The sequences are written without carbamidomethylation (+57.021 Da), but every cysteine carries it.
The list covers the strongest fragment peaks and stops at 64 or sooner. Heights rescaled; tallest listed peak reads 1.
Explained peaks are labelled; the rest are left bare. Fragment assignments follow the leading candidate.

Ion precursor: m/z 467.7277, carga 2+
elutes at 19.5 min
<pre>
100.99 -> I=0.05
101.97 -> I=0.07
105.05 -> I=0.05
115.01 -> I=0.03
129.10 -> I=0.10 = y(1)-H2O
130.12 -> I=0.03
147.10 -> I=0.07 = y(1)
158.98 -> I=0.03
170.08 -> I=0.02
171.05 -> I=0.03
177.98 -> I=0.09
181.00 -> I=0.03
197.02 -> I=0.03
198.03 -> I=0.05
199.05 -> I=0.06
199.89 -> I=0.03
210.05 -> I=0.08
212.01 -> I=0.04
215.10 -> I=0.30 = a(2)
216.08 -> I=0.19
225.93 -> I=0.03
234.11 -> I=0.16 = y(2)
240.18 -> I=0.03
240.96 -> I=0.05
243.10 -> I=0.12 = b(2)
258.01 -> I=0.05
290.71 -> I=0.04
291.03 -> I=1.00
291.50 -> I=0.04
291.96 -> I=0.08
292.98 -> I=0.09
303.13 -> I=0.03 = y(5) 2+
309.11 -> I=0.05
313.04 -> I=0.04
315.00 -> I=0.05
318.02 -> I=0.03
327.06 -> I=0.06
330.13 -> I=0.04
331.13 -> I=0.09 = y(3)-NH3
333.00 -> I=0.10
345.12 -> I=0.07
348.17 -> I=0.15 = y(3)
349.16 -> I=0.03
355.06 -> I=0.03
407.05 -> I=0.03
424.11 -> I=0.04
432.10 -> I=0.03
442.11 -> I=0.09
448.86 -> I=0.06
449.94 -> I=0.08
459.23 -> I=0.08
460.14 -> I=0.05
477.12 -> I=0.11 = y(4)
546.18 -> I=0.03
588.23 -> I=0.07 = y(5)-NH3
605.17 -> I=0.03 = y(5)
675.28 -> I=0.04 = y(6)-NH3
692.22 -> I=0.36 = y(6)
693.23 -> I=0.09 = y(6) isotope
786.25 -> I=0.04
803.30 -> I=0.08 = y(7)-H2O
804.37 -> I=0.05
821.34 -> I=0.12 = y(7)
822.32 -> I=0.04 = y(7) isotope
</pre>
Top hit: IESQENSK - 99%
Modifications: none; Molecular formula: C37H63N11O17; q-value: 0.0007; Precursor neutral mass: 933.441 Da; Stretches of unproven order: none

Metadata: Digest: trypsin. Dissociation method: HCD. Fragments were measured at unit resolution, so match them within 0.5 m/z.